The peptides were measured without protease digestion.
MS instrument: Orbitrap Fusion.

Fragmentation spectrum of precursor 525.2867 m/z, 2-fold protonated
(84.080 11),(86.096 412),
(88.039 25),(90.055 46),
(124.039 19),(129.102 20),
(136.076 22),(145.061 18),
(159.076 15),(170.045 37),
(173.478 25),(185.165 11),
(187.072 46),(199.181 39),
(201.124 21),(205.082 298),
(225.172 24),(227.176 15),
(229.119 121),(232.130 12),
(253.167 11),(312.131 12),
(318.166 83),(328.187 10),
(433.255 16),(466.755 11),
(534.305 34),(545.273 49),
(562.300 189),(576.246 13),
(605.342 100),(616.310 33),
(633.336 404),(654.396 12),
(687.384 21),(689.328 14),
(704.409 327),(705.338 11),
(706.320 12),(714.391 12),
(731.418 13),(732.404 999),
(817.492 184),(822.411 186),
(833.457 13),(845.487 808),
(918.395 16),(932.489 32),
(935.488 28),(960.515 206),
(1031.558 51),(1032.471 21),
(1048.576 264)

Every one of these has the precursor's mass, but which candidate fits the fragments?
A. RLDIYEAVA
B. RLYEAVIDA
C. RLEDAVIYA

B, i.e. RLYEAVIDA.

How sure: firm
Marked peaks: 90.055 [y1 +A], 205.082 [y2 +D], 318.166 [y3 +I], 433.255 [b3 +RLY], 562.300 [b4 +E], 633.336 [b5 +A], 732.404 [b6 +V], 845.487 [b7 +I], 960.515 [b8 +D], 187.072 [y2-18], 253.167 [b2-17], 545.273 [b4-17], 616.310 [b5-17], 714.391 [b6-18], 534.305 [a4], 605.342 [a5], 704.409 [a6], 817.492 [a7], 201.124 [int(ID-28)], 229.119 [int(ID)], 328.187 [int(VID)], 86.096 [L/I immonium], 88.039 [D immonium], 136.076 [Y immonium]